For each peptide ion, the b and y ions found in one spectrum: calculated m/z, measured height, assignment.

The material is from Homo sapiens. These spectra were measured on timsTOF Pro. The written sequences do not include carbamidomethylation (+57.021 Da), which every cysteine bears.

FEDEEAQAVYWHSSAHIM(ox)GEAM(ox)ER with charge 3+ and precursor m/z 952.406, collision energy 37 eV
(277.118 50) = b2
(392.145 57) = b3
(428.170 19) = y7²⁺
(521.188 89) = b4
(553.242 47) = y9²⁺
(650.230 54) = b5
(675.792 35) = y12²⁺
(708.298 59) = y6
(721.268 59) = b6
(744.322 100) = y13²⁺
(837.362 77) = y14²⁺
(849.326 89) = b7
(855.333 64) = y7
(918.893 60) = y15²⁺
(920.363 21) = b8
(968.418 41) = y8
(968.427 59) = y16²⁺
(1003.946 83) = y17²⁺
(1019.432 37) = b9
(1067.975 79) = y18²⁺
(1103.494 12) = y19²⁺
(1105.476 25) = y9
(1168.015 12) = y20²⁺
(1182.495 45) = b10
(1232.536 30) = y21²⁺
(1290.050 38) = y22²⁺
(1350.578 37) = y12
(1368.574 38) = b11

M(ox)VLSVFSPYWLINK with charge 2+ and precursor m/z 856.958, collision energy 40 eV
(247.111 68) = b2
(261.156 24) = y2
(360.195 100) = b3
(374.240 19) = y3
(447.227 19) = b4
(487.324 35) = y4
(546.296 26) = b5
(673.403 21) = y5
(693.364 15) = b6
(780.396 19) = b7
(836.466 13) = y6
(933.519 39) = y7
(1020.551 13) = y8
(1167.620 22) = y9
(1226.591 7) = b10
(1266.688 14) = y10
(1353.720 17) = y11
(1466.804 12) = y12

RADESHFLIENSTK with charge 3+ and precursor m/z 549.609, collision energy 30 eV
(248.160 45) = y2
(343.172 66) = b3
(346.185 34) = y6²⁺
(348.657 64) = b6²⁺
(422.191 60) = b7²⁺
(449.235 47) = y4
(472.215 58) = b4
(476.261 28) = y8²⁺
(478.733 100) = b8²⁺
(535.275 88) = b9²⁺
(544.790 74) = y9²⁺
(559.247 75) = b5
(578.278 65) = y5
(599.796 78) = b10²⁺
(652.828 42) = y11²⁺
(656.818 26) = b11²⁺
(691.362 47) = y6
(696.306 88) = b6
(700.334 41) = b12²⁺
(750.857 58) = b13²⁺
(804.446 62) = y7
(843.374 71) = b7
(951.515 20) = y8
(956.458 58) = b8
(1088.573 37) = y9
(1198.585 34) = b10

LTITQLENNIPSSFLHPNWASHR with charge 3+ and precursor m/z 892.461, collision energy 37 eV
(328.223 15) = b3
(399.210 41) = y3
(429.271 34) = b4
(434.215 28) = y7²⁺
(470.247 15) = y4
(502.744 52) = y8²⁺
(557.329 36) = b5
(632.820 45) = y10²⁺
(670.413 43) = b6
(676.336 58) = y11²⁺
(719.852 48) = y12²⁺
(768.379 87) = y13²⁺
(770.369 37) = y6
(799.456 35) = b7
(824.921 36) = y14²⁺
(867.422 55) = y7
(881.942 37) = y15²⁺
(904.981 26) = b16²⁺
(913.499 26) = b8
(938.964 56) = y16²⁺
(1003.485 33) = y17²⁺
(1004.481 92) = y8
(1010.529 25) = b18²⁺
(1027.542 36) = b9
(1060.027 79) = y18²⁺
(1103.568 32) = b19²⁺
(1117.565 43) = y9
(1124.056 42) = y19²⁺
(1139.087 6) = b20²⁺
(1140.626 19) = b10
(1174.580 100) = y20²⁺
(1231.122 42) = y21²⁺
(1264.633 44) = y10
(1281.646 40) = y22²⁺
(1351.665 14) = y11
(1535.750 40) = y13

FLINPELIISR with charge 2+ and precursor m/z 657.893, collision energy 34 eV
(261.160 36) = b2
(262.151 20) = y2
(374.244 23) = b3
(375.235 15) = y3
(488.287 12) = b4
(488.319 45) = y4
(585.340 15) = b5
(601.403 14) = y5
(714.382 5) = b6
(730.446 29) = y6
(827.466 11) = b7
(827.499 100) = y7
(940.550 9) = b8
(941.541 45) = y8
(1054.625 13) = y9
(1167.710 5) = y10

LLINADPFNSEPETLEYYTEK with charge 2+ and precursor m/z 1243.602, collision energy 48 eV
(525.340 66) = b5
(540.266 69) = y4
(640.366 32) = b6
(703.330 100) = y5
(998.531 49) = b9
(1214.605 61) = b11
(1272.599 89) = y10

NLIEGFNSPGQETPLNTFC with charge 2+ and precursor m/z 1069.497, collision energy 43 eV
(326.117 99) = y2
(341.218 58) = b3
(427.165 71) = y3
(470.261 100) = b4
(541.208 75) = y4
(674.351 76) = b6
(751.344 80) = y6
(788.394 51) = b7
(852.392 87) = y7
(875.426 28) = b8
(972.479 95) = b9
(981.435 12) = y8
(1157.559 13) = b11
(1263.567 18) = y11
(1286.601 30) = b12
(1387.649 31) = b13
(1464.642 48) = y13